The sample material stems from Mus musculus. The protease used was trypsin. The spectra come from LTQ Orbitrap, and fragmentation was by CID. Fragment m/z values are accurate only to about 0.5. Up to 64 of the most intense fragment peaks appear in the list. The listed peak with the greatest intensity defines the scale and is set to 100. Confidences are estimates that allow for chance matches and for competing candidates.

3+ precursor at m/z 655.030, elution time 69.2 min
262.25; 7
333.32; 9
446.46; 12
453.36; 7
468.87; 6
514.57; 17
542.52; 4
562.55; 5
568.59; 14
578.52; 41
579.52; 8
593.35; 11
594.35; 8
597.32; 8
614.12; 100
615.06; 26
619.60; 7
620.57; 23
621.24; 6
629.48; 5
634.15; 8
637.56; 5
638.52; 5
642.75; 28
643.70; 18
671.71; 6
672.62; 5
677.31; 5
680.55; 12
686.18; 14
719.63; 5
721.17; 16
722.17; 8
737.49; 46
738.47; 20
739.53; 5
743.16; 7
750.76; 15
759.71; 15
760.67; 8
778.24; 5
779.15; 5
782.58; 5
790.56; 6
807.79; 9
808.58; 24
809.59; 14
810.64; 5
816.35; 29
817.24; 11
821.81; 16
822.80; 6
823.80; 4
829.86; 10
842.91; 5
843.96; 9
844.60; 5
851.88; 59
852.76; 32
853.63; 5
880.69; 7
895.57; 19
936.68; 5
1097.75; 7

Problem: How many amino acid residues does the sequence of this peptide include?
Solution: Length: 18 residues.

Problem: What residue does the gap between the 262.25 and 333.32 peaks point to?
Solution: The two peaks differ by 71.07; this matches alanine (A), residue mass 71.04.

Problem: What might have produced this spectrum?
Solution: LFPRPVVAFQAGSFLASR (90%)

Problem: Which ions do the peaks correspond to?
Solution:
- 262.25: y2
- 333.32: y3
- 446.46: y4
- 468.87: y9^2+
- 514.57: b9^2+ or b4
- 542.52: y10^2+
- 568.59: y16^3+
- 614.12: b11^2+
- 642.75: b12^2+
- 680.55: y6
- 686.18: b13^2+
- 737.49: y7
- 738.47: y7 M+1
- 750.76: b14-H2O^2+
- 759.71: b14^2+
- 790.56: y8-H2O
- 808.58: y8
- 816.35: b15^2+
- 851.88: b16^2+ or y16^2+
- 880.69: b8
- 936.68: y9